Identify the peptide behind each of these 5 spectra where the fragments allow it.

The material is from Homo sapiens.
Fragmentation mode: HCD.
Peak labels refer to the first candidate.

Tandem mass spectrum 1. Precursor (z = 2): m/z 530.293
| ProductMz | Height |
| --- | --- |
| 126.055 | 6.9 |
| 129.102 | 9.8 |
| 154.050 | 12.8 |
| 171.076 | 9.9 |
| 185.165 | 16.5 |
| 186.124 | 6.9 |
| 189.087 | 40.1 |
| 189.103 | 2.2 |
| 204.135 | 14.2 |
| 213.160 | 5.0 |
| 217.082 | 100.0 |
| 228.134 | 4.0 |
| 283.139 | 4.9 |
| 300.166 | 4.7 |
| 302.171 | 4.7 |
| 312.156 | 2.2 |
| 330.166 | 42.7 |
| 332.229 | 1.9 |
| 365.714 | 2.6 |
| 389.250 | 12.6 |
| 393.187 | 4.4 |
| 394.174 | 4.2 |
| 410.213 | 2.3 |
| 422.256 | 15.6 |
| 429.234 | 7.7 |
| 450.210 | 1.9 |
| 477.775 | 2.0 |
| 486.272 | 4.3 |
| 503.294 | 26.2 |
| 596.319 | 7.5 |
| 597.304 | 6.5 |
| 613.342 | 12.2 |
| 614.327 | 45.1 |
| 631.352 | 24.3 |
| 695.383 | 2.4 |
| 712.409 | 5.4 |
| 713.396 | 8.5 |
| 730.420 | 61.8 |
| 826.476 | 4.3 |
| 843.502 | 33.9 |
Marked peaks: 204.135 -> y2, 332.229 -> y3, 389.250 -> y4, 503.294 -> y5, 129.102 -> y1-H2O, 186.124 -> y2-H2O, 486.272 -> y5-NH3
Assignment: (+42.01)-EASVKNGKGK - strong, 85%
PTMs: acetylation on the N-terminus
Precursor neutral mass: 1058.571 Da

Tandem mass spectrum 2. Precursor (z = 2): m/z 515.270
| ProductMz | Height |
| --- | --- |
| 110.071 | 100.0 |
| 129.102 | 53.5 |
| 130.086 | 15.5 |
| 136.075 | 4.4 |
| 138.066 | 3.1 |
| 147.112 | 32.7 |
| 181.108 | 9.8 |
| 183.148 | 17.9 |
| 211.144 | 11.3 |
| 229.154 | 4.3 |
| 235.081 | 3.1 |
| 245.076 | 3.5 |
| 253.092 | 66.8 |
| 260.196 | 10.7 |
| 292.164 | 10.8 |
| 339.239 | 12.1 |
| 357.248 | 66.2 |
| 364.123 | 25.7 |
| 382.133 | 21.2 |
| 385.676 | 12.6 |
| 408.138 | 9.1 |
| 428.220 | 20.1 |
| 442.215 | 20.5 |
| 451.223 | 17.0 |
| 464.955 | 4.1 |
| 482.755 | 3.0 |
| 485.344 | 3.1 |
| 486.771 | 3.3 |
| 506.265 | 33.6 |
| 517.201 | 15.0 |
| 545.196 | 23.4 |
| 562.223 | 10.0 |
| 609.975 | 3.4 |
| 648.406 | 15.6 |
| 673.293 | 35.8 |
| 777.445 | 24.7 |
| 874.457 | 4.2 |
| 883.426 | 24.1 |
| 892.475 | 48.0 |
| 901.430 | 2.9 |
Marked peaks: 147.112 -> y1, 260.196 -> y2, 357.248 -> y3, 485.344 -> y4, 648.406 -> y5, 777.445 -> y6, 892.475 -> y7, 253.092 -> b2, 382.133 -> b3, 545.196 -> b4, 673.293 -> b5, 385.676 -> b6^2+, 883.426 -> b7, 442.215 -> b7^2+, 129.102 -> y1-H2O, 130.086 -> y1-NH3, 339.239 -> y3-H2O, 874.457 -> y7-H2O, 235.081 -> b2-H2O, 364.123 -> b3-H2O, 517.201 -> a4, 506.265 -> p-H2O^2+, 183.148 -> int PL-CO, 211.144 -> int PL, 245.076 -> int DE, 292.164 -> int YK, 408.138 -> int DEY, 110.071 -> immonium H, 136.075 -> immonium Y
Assignment: HDEYKPLK - very strong, 99%
PTMs: none
Organism: Homo sapiens
Precursor neutral mass: 1028.525 Da

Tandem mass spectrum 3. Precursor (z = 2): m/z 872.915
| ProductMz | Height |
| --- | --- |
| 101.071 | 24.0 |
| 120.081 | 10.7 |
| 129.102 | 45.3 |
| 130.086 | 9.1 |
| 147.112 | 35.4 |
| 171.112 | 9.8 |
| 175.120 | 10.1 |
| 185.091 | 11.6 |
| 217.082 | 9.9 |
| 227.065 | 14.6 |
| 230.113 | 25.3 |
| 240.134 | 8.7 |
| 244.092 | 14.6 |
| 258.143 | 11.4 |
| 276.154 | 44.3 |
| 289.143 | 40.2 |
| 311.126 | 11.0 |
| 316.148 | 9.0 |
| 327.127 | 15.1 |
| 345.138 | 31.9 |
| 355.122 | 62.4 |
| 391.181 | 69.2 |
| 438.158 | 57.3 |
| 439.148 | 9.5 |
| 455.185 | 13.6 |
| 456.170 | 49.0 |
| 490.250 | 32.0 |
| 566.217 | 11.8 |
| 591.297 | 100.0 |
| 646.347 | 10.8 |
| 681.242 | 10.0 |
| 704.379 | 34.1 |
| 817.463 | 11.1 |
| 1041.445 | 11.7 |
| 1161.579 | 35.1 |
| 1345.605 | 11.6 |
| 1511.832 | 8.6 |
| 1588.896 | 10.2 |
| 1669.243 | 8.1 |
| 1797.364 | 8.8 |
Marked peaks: 147.112 -> y1, 276.154 -> y2, 391.181 -> y3, 490.250 -> y4, 591.297 -> y5, 704.379 -> y6, 817.463 -> y7, 227.065 -> b2, 355.122 -> b3, 456.170 -> b4, 1041.445 -> b9, 129.102 -> y1-H2O, 130.086 -> y1-NH3, 258.143 -> y2-H2O, 438.158 -> b4-H2O, 439.148 -> b4-NH3, 566.217 -> b5-H2O, 681.242 -> b6-H2O, 327.127 -> a3, 217.082 -> int DT, 230.113 -> int QT, 244.092 -> int DQ, 316.148 -> int TVD, 345.138 -> int DQT, 101.071 -> immonium Q
Assignment: (-17.03)-QDQTQDTQLITVDEK - very strong, 99%
PTMs: cyclisation to pyroglutamate on the N-terminus
Organism: Homo sapiens
Precursor neutral mass: 1743.815 Da

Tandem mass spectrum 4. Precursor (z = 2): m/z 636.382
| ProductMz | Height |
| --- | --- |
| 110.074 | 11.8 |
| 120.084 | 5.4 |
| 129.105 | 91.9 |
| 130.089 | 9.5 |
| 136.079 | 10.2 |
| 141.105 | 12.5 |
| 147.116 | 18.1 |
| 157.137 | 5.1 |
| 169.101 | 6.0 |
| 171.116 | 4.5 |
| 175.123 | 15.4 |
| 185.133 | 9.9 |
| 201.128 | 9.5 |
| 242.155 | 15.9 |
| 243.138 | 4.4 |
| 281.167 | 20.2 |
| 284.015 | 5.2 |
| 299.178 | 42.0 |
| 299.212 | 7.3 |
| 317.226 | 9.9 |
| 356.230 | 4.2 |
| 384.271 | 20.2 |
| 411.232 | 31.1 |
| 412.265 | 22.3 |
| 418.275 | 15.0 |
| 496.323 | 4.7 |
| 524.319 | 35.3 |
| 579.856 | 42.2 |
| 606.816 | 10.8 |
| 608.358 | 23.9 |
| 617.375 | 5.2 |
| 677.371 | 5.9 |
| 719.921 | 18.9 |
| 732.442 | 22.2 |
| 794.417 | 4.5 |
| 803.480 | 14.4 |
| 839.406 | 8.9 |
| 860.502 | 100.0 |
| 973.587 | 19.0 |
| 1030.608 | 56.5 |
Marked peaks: 860.502 -> y7, 973.587 -> y8, 1030.608 -> y9
Assignment: LQGIFPKIMPK - moderate, 65%
Precursor neutral mass: 1270.749 Da

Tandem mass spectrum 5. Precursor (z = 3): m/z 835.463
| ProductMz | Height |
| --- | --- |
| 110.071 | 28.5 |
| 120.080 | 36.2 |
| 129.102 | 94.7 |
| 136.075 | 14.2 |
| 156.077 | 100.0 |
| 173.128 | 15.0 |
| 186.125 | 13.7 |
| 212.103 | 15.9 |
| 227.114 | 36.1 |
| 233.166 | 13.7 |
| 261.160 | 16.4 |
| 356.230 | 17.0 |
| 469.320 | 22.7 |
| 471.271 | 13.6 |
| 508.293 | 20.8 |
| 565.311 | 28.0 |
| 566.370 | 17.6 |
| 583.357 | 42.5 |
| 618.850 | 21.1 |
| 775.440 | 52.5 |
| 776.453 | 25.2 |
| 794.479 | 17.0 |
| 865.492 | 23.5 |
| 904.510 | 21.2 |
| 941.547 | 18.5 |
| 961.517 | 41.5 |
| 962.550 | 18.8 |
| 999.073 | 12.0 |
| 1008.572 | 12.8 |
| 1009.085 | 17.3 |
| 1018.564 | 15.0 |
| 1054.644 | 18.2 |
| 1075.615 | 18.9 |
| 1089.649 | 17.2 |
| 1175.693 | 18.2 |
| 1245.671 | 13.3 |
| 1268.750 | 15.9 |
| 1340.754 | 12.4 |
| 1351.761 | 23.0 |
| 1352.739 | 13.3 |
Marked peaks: 156.077 -> y1, 227.114 -> y2, 508.293 -> y5, 565.311 -> y6, 775.440 -> y8, 618.850 -> y12^2+, 961.517 -> y18^2+, 356.230 -> b4, 469.320 -> b5, 583.357 -> b6, 471.271 -> b9^2+, 776.453 -> b8-H2O, 186.125 -> int GK, 212.103 -> int NP, 233.166 -> int FL-CO, 261.160 -> int FL, 110.071 -> immonium H, 120.080 -> immonium F
Assignment: GGLKLNPNFLVDFGKEPLGPALAH - strong, 90%
PTMs: none
Organism: Homo sapiens
Precursor neutral mass: 2503.367 Da